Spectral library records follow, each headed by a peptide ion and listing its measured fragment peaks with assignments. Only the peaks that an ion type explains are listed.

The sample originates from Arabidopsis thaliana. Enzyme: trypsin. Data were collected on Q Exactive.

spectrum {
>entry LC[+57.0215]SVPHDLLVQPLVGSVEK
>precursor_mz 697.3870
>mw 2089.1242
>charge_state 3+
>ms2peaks
274.123=15% = b2;350.147=17% = int. PHD;414.746=12% = y8^2;
461.728=17% = b8^2;463.232=17% = int. PHDL;519.280=30% = y5;
576.318=19% = int. PHDLL;618.350=26% = y6;675.389=15% = int. PHDLLV;
731.432=11% = y7;809.368=12% = b7;828.486=100% = y8;
922.446=22% = b8;939.515=19% = y9-NH3;1035.533=27% = b9;
1134.608=14% = b10
}
Assignment confidence: 99%

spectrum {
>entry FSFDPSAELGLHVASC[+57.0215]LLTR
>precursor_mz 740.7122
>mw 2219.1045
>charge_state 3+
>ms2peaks
120.082=100% = imm(F);159.077=7% = int. SA;175.120=5% = y1;
207.114=29% = a2;217.099=6% = b2-H2O;235.109=21% = b2;
350.136=7% = int. SFD;385.174=7% = int. PSAE;749.403=7% = y6;
805.428=5% = y15-NH3^2;813.939=5% = y15^2;820.439=19% = y7;
862.467=26% = y16^2;919.513=17% = y8;1056.568=18% = y9;
1226.675=13% = y11;1339.763=5% = y12
}
Assignment confidence: 99%